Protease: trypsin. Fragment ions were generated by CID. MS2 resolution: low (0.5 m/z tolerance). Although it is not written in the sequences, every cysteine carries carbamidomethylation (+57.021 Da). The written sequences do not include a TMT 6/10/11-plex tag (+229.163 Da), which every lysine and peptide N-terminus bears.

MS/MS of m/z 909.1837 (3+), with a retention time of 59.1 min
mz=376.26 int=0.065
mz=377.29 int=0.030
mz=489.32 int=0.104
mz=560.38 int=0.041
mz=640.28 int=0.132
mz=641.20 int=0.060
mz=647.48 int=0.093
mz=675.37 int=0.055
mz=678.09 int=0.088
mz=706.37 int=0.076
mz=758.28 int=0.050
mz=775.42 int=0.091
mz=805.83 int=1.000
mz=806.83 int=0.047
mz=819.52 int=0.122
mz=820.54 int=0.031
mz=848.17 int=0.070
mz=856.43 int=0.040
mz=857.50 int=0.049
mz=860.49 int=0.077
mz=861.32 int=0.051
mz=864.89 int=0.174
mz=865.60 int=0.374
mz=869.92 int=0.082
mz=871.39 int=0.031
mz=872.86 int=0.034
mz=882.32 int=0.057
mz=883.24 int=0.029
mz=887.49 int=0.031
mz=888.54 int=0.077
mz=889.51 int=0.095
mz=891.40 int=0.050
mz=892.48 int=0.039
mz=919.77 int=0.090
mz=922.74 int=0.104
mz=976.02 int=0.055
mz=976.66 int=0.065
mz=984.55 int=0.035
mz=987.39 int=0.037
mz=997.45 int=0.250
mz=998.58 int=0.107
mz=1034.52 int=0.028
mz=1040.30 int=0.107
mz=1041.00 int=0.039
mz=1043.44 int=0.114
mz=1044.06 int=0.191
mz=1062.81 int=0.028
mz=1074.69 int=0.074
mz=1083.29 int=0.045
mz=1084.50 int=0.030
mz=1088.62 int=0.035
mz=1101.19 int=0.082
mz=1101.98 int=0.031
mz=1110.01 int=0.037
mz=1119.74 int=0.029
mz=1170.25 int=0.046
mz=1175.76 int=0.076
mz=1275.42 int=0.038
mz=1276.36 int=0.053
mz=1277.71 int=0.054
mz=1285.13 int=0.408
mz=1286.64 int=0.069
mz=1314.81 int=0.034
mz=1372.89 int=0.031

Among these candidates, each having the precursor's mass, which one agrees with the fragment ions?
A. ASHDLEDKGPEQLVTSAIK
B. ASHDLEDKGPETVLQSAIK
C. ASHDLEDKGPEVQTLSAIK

ASHDLEDKGPETVLQSAIK, listed as B.

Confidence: 99%
Peak annotations: y1 376.26; y2 489.32; y3 560.38; y4 647.48; y5 775.42; y6 888.54; y8 1088.62; y10 1314.81; y12++ 864.89; y13++ 922.74; y15++ 1044.06; y16++ 1101.19; b4 640.28; b7 997.45; b9++ 706.37; b11++ 819.52; b12++ 869.92; b13++ 919.77; b14++ 976.02; b15++ 1040.30; b18++ 1175.76; b8++ or y11-NH3++ 678.09; b4 isotope 641.20; b7 isotope 998.58